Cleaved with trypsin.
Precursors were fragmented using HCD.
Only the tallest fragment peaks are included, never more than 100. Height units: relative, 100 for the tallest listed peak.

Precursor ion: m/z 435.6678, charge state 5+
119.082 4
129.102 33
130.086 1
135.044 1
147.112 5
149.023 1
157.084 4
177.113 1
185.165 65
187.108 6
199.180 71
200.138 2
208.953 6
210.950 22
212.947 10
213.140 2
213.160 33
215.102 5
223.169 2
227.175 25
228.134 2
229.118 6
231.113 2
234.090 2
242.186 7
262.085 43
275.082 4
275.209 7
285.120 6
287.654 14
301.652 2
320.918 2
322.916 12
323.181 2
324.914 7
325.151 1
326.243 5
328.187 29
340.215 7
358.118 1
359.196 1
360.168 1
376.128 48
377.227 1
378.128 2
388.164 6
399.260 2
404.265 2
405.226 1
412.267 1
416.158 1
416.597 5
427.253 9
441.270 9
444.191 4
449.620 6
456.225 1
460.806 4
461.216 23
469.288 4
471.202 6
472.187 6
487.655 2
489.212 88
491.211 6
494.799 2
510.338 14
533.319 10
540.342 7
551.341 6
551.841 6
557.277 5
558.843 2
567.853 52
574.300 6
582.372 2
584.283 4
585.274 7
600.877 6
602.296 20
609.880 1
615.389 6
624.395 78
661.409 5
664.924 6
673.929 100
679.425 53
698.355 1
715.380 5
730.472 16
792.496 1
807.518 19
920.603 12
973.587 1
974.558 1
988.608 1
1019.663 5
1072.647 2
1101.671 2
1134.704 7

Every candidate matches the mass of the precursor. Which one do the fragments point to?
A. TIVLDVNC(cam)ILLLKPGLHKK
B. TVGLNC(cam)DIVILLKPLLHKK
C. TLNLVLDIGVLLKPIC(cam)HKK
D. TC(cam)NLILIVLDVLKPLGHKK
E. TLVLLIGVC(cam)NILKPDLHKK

It's D: TC(cam)NLILIVLDVLKPLGHKK. For the b and y ions, the match counts are 10 for A, 3 for B, 4 for C, 25 for D and 3 for E.

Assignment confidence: high
Fragment assignments: 673.929 -> y12++, 489.212 -> b4, 624.395 -> y11++, 199.180 -> internal LI-CO, 185.165 -> internal IV-CO, 679.425 -> y6, 567.853 -> y10++, 376.128 -> b3, 262.085 -> b2, 213.160 -> internal IV, 129.102 -> y1-H2O, 328.187 -> internal VLD, 227.175 -> internal LI, 461.216 -> a4, 602.296 -> b5, 807.518 -> y7, 730.472 -> y13++, 510.338 -> y9++, 920.603 -> y8, 533.319 -> internal PLGHK, 441.270 -> internal IVLD, 427.253 -> internal VLDV, 1134.704 -> y10, 242.186 -> internal LK, 340.215 -> y6++, 585.274 -> b5-NH3, 275.209 -> y2, 472.187 -> b4-NH3, 449.620 -> y12+++, 187.108 -> internal DV-CO, 229.118 -> internal LD, 615.389 -> y11-H2O++, 471.202 -> b4-H2O, 574.300 -> a5, 388.164 -> internal C(cam)NL, 664.924 -> y12-H2O++, 326.243 -> internal LIV, 215.102 -> internal DV, 147.112 -> y1, 715.380 -> b6, 416.597 -> y11+++, 1019.663 -> y9, 469.288 -> y4, 460.806 -> y8++, 275.082 -> internal C(cam)N, 584.283 -> b5-H2O, 558.843 -> y10-H2O++, 200.138 -> internal NL-CO, 228.134 -> internal NL, 234.090 -> a2, 582.372 -> y5, 404.265 -> y7++, 323.181 -> internal GHK, 130.086 -> y1-NH3, 405.226 -> internal PLGH, 412.267 -> y3, 358.118 -> b3-H2O, 698.355 -> b6-NH3